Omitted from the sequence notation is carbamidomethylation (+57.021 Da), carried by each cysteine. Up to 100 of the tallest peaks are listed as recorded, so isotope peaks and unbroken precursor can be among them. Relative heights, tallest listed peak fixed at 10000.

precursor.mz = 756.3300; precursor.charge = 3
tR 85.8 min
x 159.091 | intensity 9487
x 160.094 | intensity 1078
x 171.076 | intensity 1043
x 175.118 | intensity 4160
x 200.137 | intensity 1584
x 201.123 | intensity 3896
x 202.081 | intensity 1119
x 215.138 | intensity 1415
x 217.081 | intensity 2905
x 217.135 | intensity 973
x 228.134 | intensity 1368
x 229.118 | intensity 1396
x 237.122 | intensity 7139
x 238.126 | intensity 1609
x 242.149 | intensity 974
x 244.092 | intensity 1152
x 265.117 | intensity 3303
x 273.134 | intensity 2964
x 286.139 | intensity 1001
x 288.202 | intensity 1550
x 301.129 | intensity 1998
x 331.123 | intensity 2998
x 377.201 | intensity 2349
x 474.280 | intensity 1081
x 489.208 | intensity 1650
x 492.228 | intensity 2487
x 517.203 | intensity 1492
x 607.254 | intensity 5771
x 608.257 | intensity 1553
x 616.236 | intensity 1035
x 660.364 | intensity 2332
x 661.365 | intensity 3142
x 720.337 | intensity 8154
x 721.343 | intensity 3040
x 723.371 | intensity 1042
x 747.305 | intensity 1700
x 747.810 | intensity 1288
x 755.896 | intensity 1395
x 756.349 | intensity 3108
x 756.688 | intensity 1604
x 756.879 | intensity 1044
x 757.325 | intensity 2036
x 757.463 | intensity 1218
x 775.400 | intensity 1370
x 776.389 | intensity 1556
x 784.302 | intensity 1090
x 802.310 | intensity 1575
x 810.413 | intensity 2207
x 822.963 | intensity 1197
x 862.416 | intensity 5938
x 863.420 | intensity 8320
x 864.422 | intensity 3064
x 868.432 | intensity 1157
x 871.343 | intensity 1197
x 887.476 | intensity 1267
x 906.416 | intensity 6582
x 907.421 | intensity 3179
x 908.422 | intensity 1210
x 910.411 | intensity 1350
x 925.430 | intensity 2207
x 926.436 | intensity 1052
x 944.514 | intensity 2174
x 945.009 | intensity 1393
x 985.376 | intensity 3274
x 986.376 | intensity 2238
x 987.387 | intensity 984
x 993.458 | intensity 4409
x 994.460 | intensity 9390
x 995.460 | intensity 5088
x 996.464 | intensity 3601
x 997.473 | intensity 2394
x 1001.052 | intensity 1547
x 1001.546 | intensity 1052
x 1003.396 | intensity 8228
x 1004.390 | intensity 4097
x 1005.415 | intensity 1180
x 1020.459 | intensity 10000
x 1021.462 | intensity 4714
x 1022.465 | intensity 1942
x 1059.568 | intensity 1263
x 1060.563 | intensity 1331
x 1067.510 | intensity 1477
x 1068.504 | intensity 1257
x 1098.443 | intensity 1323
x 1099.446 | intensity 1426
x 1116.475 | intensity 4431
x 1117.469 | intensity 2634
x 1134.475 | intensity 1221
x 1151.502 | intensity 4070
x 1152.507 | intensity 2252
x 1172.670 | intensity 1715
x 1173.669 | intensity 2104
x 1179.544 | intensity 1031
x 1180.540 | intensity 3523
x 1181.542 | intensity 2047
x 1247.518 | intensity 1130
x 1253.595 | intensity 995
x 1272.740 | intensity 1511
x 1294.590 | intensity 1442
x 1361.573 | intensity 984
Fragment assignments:
* 377.201 = y3
* 492.228 = y4
* 607.254 = y5
* 720.337 = y6
* 906.416 = y7
* 1020.459 = y8
* 1151.502 = y9
* 616.236 = b5
* 802.310 = b6
* 1003.396 = b8
* 1116.475 = b9
* 1247.518 = b10
* 1361.573 = b11
* 1134.475 = y9-NH3
* 784.302 = b6-H2O
* 871.343 = b7-H2O
* 985.376 = b8-H2O
* 1098.443 = b9-H2O
* 1099.446 = b9-NH3
* 159.091 = Imm-W
* 160.094 = Imm-W iso1
* 608.257 = y5 iso1
* 721.343 = y6 iso1
* 907.421 = y7 iso1
* 908.422 = y7 iso2
* 986.376 = b8-H2O iso1
* 987.387 = b8-H2O iso2
* 1021.462 = y8 iso1
* 1022.465 = y8 iso2
* 1117.469 = b9 iso1
* 1152.507 = y9 iso1
Proposed peptide: EFHDSWSNLMNWLDDTEK
Confidence in the match: very strong, 99%
PTMs: none
Formula: C100H139N25O34S
Calculated monoisotopic mass: 2265.9637 Da
Precursor error: +2.0 ppm
Explained intensity: 39%
Bond coverage: 10 of 17
Protein: Microtubule-actin cross-linking factor 1 (A0A7M7Q4I4)
Position in protein: 7218-7235
Organism: Nasonia vitripennis
Likely interfering peptide: TDNWMSDWWLR [z=2] - y1 175.118, b2 217.081, y2 288.202, b3 331.123, y3 474.280, b4 517.203, y4 660.364, y6 862.416, y7 993.458, y8 1179.544

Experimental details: Sample species: Nasonia vitripennis. Digestion of the proteins employed trypsin. What were the spectra measured on? Q Exactive HF.